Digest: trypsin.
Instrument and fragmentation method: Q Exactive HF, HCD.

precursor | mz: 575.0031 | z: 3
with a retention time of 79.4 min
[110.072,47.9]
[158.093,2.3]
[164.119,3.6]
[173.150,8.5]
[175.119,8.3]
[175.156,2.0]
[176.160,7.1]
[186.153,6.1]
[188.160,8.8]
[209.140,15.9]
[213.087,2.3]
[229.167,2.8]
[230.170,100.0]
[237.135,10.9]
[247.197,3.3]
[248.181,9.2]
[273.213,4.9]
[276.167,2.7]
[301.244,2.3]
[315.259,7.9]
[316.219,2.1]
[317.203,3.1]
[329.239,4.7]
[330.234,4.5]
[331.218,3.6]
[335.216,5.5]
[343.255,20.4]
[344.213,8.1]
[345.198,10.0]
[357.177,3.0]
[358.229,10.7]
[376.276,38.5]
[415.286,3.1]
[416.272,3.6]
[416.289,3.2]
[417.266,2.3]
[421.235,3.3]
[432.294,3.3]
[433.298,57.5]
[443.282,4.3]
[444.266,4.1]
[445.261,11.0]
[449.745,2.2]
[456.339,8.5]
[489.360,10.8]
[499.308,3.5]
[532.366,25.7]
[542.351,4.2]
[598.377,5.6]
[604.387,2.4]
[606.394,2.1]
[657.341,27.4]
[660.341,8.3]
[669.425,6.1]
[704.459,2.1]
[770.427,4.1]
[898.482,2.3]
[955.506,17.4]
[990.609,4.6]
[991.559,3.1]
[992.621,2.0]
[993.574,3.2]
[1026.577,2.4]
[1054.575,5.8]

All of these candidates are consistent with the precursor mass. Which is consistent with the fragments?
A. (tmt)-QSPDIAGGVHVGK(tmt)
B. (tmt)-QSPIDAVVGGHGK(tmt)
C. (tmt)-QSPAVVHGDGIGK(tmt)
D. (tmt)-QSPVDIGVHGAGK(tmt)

Select A ((tmt)-QSPDIAGGVHVGK(tmt)). Matched b and y ions: 12 for A, 5 for B, 4 for C and 4 for D.

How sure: confident, 99%
Annotation:
110.072 imm H
209.140 internal VH-CO
213.087 internal PD
230.170 tag ion
237.135 internal VH
330.234 a1+
335.216 y4++
357.177 internal DIAG
358.229 b1+
376.276 y1+
415.286 y2-H2O+
416.272 y2-NH3+
417.266 a2+
433.298 y2+
445.261 b2+
532.366 y3+
657.341 b4+
669.425 y4+
770.427 b5+
898.482 b7+
955.506 b8+
1026.577 a9+
1054.575 b9+